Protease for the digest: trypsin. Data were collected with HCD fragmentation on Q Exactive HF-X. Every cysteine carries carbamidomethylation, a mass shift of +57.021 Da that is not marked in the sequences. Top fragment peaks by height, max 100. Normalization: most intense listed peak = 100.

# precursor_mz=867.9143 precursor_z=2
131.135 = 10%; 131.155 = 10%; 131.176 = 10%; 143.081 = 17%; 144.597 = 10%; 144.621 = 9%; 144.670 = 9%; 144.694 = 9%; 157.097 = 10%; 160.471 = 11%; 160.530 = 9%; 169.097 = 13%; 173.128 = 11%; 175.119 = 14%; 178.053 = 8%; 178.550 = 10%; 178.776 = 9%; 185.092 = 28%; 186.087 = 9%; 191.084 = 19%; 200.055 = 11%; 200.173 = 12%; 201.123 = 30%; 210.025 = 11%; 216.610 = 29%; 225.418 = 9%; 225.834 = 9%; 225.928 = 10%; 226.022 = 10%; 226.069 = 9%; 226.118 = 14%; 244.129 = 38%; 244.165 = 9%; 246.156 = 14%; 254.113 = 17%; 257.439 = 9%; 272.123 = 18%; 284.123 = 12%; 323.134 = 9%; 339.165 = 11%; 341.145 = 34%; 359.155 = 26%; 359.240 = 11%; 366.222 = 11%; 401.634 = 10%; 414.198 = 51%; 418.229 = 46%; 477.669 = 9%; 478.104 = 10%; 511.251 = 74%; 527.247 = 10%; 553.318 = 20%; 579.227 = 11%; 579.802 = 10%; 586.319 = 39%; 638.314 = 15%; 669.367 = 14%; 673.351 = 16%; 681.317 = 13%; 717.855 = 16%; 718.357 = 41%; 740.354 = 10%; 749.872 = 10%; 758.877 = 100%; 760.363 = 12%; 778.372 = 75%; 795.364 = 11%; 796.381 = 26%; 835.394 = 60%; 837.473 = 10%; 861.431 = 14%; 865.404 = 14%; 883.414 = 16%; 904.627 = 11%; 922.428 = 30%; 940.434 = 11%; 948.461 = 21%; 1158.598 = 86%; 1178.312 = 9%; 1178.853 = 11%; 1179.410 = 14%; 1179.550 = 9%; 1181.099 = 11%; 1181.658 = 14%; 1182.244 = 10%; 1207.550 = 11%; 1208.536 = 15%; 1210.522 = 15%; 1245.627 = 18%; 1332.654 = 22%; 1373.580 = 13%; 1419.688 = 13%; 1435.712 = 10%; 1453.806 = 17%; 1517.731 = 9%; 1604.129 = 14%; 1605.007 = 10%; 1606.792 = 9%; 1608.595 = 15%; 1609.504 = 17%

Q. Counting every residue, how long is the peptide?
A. Peptide length = 18 residues.

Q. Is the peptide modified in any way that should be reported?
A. No modifications to list.

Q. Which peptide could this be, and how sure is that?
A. SMPSSSPLSSTSPAPSSK, 99%

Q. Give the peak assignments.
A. 418.229 = y4+ | 586.319 = y6+ +PA | 673.351 = y7+ +S | 861.431 = y9+ +ST | 948.461 = y10+ +S | 1158.598 = y12+ +PL | 579.802 = y12++ | 1245.627 = y13+ +S | 1332.654 = y14+ +S | 1419.688 = y15+ +S | 758.877 = y16++ +P | 749.872 = y16-H2O++ | 191.084 = a2+ | 254.113 = int(PSS-H2O) | 272.123 = int(PSS) | 359.155 = int(PSSS)